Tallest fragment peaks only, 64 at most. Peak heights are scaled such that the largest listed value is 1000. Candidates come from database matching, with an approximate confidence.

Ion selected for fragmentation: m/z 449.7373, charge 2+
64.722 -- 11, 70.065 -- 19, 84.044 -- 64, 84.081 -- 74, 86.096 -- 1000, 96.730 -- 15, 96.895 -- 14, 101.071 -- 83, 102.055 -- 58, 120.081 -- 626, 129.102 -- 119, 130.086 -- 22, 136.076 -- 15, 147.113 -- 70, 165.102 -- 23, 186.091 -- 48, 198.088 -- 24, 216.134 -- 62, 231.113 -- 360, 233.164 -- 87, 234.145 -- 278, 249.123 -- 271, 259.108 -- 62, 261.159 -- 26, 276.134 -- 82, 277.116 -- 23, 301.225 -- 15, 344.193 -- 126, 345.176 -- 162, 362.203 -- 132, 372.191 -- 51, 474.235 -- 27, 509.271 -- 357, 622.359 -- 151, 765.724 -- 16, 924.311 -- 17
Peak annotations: 147.113 -> y1 +K, 234.145 -> y2 +S, 362.203 -> y3 +Q, 509.271 -> y4 +F, 622.359 -> y5 +L, 277.116 -> b2 +EF, 129.102 -> y1-H2O, 130.086 -> y1-NH3, 216.134 -> y2-H2O, 344.193 -> y3-H2O, 345.176 -> y3-NH3, 259.108 -> b2-H2O, 372.191 -> b3-H2O, 102.055 -> a1, 249.123 -> a2, 233.164 -> internal FL-CO, 261.159 -> internal FL, 276.134 -> internal FQ, 84.044 -> imm E-H2O, 84.081 -> imm K-NH3, 86.096 -> imm L/I, 101.071 -> imm Q, 120.081 -> imm F
Putative peptide: EFLFQSK
Match probability: 99%
Could also be: -
Mods: none; Calculated mass: 897.4596 Da; Error: +0.5 ppm; Order taken from the database: E1-F2

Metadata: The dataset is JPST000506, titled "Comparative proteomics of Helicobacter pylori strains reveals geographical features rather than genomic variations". The sample: organism: Helicobacter pylori. Proteins were cut into peptides with trypsin.